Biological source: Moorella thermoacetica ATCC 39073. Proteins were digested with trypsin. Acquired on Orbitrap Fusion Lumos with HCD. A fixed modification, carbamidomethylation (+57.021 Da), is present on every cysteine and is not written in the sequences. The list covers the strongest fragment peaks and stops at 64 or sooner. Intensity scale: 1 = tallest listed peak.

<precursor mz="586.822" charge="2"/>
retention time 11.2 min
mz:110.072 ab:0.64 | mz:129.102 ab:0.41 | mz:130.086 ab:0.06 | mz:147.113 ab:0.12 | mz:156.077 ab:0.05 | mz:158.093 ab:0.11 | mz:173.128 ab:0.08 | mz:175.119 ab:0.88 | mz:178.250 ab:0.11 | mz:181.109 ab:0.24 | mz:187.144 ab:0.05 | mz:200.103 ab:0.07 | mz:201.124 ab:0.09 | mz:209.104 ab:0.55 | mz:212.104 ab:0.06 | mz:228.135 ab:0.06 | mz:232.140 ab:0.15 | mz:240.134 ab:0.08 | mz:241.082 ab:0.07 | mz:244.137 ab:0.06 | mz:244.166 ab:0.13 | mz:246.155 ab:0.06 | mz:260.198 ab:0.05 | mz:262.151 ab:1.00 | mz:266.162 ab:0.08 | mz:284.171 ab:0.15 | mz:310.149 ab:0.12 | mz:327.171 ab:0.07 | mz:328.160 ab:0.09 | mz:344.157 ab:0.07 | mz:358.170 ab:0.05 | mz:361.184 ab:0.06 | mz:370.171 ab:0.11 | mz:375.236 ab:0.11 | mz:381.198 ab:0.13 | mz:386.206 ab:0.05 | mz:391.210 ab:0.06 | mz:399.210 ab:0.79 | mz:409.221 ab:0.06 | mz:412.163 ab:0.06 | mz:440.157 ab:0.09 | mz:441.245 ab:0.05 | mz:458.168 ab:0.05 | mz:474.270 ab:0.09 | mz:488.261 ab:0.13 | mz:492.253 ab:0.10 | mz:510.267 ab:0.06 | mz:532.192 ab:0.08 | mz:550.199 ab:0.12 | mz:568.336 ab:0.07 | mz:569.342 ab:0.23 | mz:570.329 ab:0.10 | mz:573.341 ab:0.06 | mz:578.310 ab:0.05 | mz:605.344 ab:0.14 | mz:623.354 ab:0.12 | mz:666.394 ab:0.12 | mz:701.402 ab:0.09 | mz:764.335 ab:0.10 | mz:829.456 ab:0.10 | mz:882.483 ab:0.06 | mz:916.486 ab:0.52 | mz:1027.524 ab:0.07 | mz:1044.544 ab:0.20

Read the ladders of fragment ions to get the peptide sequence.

The precursor is at m/z 586.822, its charge is 2+, and its neutral mass is 1171.629 Da.

The y-ion series, read from the C-terminus, with a start of 19.018 (water plus a proton):
y1 175.119: +156.101 = R
y2 232.140: +57.021 = G
y3 361.184: +129.044 = E
y4 474.270: +113.086 = L/I
y5 573.341: +99.071 = V
y6 701.402: +128.061 = Q
y7 829.456: +128.054 = Q
y8 916.486: +87.030 = S
y9 1044.544: +128.058 = Q
Step from the last y ion to MH+: 128.09 = K

Matched to KQSQQVLEGR, 1171.631 Da calc. The steps do not tell L from I, so the letters chosen there are not shown by the ladders.

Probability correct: 0.99
What each peak is: 175.119 (y1) | 916.486 (y8) | 1044.544 (y9) | 232.140 (y2) | 158.093 (y1-NH3) | 829.456 (y7) | 474.270 (y4) | 701.402 (y6) | 240.134 (b2-NH3) | 344.157 (y3-NH3) | 1027.524 (y9-NH3) | 327.171 (b3-NH3) | 361.184 (y3) | 573.341 (y5) | 578.310 (precursor-NH3^2)